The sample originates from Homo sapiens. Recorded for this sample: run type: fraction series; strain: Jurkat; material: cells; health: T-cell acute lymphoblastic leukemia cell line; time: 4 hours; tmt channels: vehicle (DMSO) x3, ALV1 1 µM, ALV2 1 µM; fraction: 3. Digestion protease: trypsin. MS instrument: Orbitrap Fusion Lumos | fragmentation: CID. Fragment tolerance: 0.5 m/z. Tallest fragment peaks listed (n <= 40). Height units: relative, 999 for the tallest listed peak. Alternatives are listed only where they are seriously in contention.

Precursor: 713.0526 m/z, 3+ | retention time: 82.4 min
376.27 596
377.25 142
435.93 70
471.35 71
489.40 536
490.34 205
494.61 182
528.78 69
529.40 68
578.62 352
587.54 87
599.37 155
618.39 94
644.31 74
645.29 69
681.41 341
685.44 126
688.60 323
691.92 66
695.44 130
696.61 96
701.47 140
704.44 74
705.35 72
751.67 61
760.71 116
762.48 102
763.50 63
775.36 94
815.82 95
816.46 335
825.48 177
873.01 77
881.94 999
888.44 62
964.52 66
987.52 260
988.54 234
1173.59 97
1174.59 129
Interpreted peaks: y1 +K[TMT6plex] at 376.27 | y2 +I at 489.40 | y3 +E at 618.39 | y5 +GS at 762.48 | y7 +DS at 964.52 | b6 at 775.36 | b7 +L at 888.44 | b8 +V at 987.52 | b8^2 at 494.61 | b10 +SV at 1173.59 | b10^2 at 587.54 | b12^2 +DS at 688.60 | b16^2 at 881.94 | y2-18 at 471.35 | b4-18 at 599.37 | b9-18^2 at 528.78 | b10-18^2 at 578.62 | b15-18^2 at 815.82 | b14^2 or y13^2 at 760.71 | y1 iso1 at 377.25 | y2 iso1 at 490.34 | y5 iso1 at 763.50
Proposed peptide: [TMT6plex]-GDNTASLVSVDSGSEIK[TMT6plex]
Conf.: 99%
Calculated monoisotopic mass: 2136.1316 Da | Precursor mass error: +2.0 ppm | Matched intensity: 67% | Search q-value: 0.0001 | Protein: Hydroxylysine kinase (HYKK, A2RU49) | Protein positions: 103-119 | Observed mass: 2136.136 Da